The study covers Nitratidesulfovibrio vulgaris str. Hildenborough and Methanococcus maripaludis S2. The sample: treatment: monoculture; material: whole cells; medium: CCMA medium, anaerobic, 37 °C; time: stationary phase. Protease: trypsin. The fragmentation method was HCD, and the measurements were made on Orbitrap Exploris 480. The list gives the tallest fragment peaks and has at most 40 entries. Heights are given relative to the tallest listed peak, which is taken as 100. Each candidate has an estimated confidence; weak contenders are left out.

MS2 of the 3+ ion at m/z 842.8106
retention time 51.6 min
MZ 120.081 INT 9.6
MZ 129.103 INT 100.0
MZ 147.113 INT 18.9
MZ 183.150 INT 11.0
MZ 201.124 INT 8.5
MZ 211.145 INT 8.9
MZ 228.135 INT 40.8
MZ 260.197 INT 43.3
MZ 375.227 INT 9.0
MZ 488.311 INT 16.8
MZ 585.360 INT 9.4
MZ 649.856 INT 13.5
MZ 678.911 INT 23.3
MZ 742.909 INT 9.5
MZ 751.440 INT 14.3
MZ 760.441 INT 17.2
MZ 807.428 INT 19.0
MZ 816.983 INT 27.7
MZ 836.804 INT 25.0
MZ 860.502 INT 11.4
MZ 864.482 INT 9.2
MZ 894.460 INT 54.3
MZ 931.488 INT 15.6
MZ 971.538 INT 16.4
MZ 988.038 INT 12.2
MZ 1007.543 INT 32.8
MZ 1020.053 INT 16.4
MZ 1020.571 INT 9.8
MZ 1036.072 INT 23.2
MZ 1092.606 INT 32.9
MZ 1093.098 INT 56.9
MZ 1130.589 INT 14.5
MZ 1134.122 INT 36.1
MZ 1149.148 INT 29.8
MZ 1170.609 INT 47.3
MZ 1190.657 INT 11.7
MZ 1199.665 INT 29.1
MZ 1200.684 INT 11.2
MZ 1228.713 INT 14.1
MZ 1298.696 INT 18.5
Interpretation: KTILETLKDSVKYLSGFDLDLK (0.99)
Calculated mass: 2525.3993 Da
Bonds covered: 16 of 21
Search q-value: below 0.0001
Protein's organism: Methanococcus maripaludis
Assigned peaks:
MZ 120.081 INT 9.6 F immonium
MZ 129.103 INT 100.0 y1-H2O
MZ 147.113 INT 18.9 y1
MZ 183.150 INT 11.0 ?
MZ 201.124 INT 8.5 int LS
MZ 211.145 INT 8.9 ?
MZ 228.135 INT 40.8 ?
MZ 260.197 INT 43.3 y2
MZ 375.227 INT 9.0 y3
MZ 488.311 INT 16.8 y4
MZ 585.360 INT 9.4 b5
MZ 649.856 INT 13.5 y11++
MZ 678.911 INT 23.3 b12++
MZ 742.909 INT 9.5 y13++
MZ 751.440 INT 14.3 b13-H2O++
MZ 760.441 INT 17.2 b13++
MZ 807.428 INT 19.0 y7
MZ 816.983 INT 27.7 b14++
MZ 836.804 INT 25.0 precursor-H2O+++
MZ 860.502 INT 11.4 b15++
MZ 864.482 INT 9.2 y15++
MZ 894.460 INT 54.3 y8
MZ 931.488 INT 15.6 ?
MZ 971.538 INT 16.4 y17++
MZ 988.038 INT 12.2 ?
MZ 1007.543 INT 32.8 y9
MZ 1020.053 INT 16.4 b18++
MZ 1020.571 INT 9.8 ?
MZ 1036.072 INT 23.2 y18++
MZ 1092.606 INT 32.9 y19++
MZ 1093.098 INT 56.9 y19++ M+1
MZ 1130.589 INT 14.5 ?
MZ 1134.122 INT 36.1 b20++
MZ 1149.148 INT 29.8 y20++
MZ 1170.609 INT 47.3 y10
MZ 1190.657 INT 11.7 b21++
MZ 1199.665 INT 29.1 y21++
MZ 1200.684 INT 11.2 ?
MZ 1228.713 INT 14.1 b11
MZ 1298.696 INT 18.5 y11